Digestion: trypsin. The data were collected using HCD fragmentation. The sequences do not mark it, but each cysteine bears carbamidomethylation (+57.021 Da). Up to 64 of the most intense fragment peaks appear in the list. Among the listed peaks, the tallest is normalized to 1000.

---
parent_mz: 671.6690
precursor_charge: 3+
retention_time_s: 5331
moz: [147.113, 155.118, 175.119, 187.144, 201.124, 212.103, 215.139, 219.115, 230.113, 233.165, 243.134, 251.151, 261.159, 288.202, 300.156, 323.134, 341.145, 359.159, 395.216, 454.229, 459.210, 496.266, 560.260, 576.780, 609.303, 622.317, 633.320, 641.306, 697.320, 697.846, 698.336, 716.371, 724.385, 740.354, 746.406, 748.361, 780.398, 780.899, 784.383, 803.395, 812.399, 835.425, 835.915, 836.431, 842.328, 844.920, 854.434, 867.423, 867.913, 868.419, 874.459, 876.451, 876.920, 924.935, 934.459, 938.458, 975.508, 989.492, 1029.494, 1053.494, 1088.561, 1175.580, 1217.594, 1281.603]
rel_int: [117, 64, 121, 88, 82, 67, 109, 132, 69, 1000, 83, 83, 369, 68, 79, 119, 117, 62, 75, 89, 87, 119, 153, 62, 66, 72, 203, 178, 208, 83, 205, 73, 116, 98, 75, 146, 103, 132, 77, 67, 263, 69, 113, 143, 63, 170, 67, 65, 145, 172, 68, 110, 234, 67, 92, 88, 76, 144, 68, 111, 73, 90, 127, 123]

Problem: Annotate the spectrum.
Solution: [(175.12, "y1"), (459.21, "y3"), (230.11, "y3++"), (560.26, "y4"), (697.32, "y5"), (938.46, "y7"), (1053.49, "y8"), (576.78, "y9++"), (1281.60, "y10"), (641.31, "y10++"), (697.85, "y11++"), (748.36, "y12++"), (812.40, "y14++"), (876.92, "y15++"), (261.16, "b2"), (395.22, "y3-CH4SO"), (496.27, "y4-CH4SO"), (633.32, "y5-CH4SO"), (746.41, "y6-CH4SO"), (874.46, "y7-CH4SO"), (989.49, "y8-CH4SO"), (1088.56, "y9-CH4SO"), (1217.59, "y10-CH4SO"), (609.30, "y10-CH4SO++"), (716.37, "y12-CH4SO++"), (780.40, "y14-CH4SO++"), (803.40, "y14-H2O++"), (844.92, "y15-CH4SO++"), (867.91, "y15-H2O++"), (868.42, "y15-NH3++"), (924.94, "y16-NH3++"), (233.17, "a2"), (187.14, "int(TI-CO)"), (215.14, "int(TI)"), (243.13, "int(LE)"), (251.15, "int(IH)"), (300.16, "int(LEG)"), (780.90, "y14-CH4SO++ isotope")]

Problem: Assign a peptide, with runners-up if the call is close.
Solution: FLEGATIEVDQIHTHM(ox)R 99%

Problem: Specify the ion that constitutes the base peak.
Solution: The signal at m/z 233.165 corresponds to a2, namely the first 2 residues (FL), charge 1+, minus CO.